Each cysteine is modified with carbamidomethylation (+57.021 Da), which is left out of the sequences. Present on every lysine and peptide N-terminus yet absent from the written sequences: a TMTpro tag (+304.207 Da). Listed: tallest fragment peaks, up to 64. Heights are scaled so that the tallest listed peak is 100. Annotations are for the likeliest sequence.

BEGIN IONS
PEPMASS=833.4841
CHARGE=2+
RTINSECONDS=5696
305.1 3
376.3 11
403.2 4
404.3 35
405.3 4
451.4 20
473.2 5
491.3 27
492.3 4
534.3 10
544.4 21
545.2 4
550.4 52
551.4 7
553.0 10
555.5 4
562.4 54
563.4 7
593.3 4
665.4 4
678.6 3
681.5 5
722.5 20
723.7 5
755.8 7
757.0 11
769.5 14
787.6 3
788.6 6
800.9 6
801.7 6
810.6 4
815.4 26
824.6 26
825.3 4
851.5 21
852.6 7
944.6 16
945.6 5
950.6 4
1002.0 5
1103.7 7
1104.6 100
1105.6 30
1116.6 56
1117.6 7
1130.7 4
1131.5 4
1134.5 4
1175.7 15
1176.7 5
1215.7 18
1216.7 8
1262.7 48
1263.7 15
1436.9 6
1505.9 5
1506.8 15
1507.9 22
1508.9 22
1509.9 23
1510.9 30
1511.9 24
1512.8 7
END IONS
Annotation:
ion	m/z
y1	451.4
y2	550.4
y3	665.4
y4	722.5
y5	851.5
y6	950.6
y8	1104.6
y8++	553.0
y9	1175.7
y10	1262.7
b1	404.3
b2	491.3
b3	562.4
b6	815.4
b7	944.6
b9	1116.6
b10	1215.7
b2-H2O	473.2
b3-H2O	544.4
a1	376.3
a3	534.3
a6	787.6
prec-H2O++	824.6
b1 iso1	405.3
b2 iso1	492.3
b3-H2O iso1	545.2
y2 iso1	551.4
b3 iso1	563.4
y5 iso1	852.6
b7 iso1	945.6
y8 iso1	1105.6
b9 iso1	1117.6
y9 iso1	1176.7
b10 iso1	1216.7
y10 iso1	1263.7
Shortlist:
1. VSAPGVQ[Deamidated]GDVK (confidence 99%)
PTMs: deamidation on Q7 | Monoisotopic mass: 1664.9594 Da | Error: -3.5 ppm | Share of listed intensity explained: 73% | Bonds covered: 9 of 10 | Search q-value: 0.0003 | Protein match: Neuroblast differentiation-associated protein AHNAK (AHNAK, Q09666) | Residues: 520-530

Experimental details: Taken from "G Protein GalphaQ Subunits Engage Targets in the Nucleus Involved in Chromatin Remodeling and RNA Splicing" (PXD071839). Organism: Homo sapiens. Recorded for this sample: strain: HEK293A; material: cells; extract: streptavidin pulldown of biotinylated proteins; multiplexed conditions: Galphaq(Q209L)-TurboID, Galphaq(wild type)-TurboID, TurboID-CaaX control. Cleavage enzyme: trypsin. MS2 spectra: CID, acquired on Orbitrap Fusion. MS2 resolution: low (0.5 m/z tolerance).